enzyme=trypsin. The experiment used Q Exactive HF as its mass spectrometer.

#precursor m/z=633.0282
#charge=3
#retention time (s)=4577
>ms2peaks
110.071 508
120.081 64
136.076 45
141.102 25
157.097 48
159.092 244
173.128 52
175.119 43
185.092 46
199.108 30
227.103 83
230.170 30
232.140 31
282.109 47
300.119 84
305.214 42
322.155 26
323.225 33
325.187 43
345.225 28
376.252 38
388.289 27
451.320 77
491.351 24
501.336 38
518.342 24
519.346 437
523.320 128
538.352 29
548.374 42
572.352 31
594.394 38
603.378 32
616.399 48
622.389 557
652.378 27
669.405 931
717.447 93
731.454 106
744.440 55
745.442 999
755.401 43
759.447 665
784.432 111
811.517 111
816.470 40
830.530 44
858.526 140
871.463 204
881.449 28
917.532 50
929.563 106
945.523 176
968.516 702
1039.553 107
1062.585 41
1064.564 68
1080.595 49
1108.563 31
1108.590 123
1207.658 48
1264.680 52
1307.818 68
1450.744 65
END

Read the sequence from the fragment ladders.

With m/z 633.0282 and charge 3+, the precursor has a neutral mass of 1896.063 Da.

Start at 19.018 (water plus a proton) and follow the y series from the C-terminus:
y1 175.119: +156.101 = R
y2 232.140: +57.021 = G
y3 345.225: +113.085 = L/I
y5 572.352: +227.127 = perhaps A + R, or L/I + N, or Q + V (order unknown)
y6 669.405: +97.053 = P
y7 784.432: +115.027 = D
y8 871.463: +87.031 = S
y9 968.516: +97.053 = P
y10 1039.553: +71.037 = A
What remains between the final y ion and the whole peptide (MH+)? 857.52 = a gap, not read here

b ions read from the N-terminal end; the starting point is a proton (1.007):
b2 519.346: +518.339 = perhaps L/I + T, after taking off the terminal +304.21 (order unknown)
b3 616.399: +97.053 = P
b4 745.442: +129.043 = E
b5 858.526: +113.084 = L/I
b6 929.563: +71.037 = A

Combined: <gap 518.339>PELAPSDP<gap 227.127>LGR. These steps give only the mass of each gap. L stands for leucine or isoleucine, which have the same mass.

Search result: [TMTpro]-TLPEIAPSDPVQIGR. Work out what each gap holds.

Gap 518.339 -> [TMTpro]-TL (518.339)
Gap 227.127 -> VQ (227.127)
The peptide's calculated mass is 1896.064 Da.

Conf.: high, 99%
Assignments:
mz,ion
175.12,y1
232.14,y2
345.23,y3
572.35,y5
669.41,y6
784.43,y7
871.46,y8
968.52,y9
1039.55,y10
519.35,b2
616.40,b3
745.44,b4
858.53,b5
929.56,b6
652.38,y6-NH3
501.34,b2-H2O
491.35,a2
717.45,a4
830.53,a5
157.10,int(PS-CO)
185.09,int(PS)
199.11,int(PE-CO)
227.10,int(PE)
282.11,int(PSD-H2O)
300.12,int(PSD)
325.19,int(PVQ)
305.21,whole tag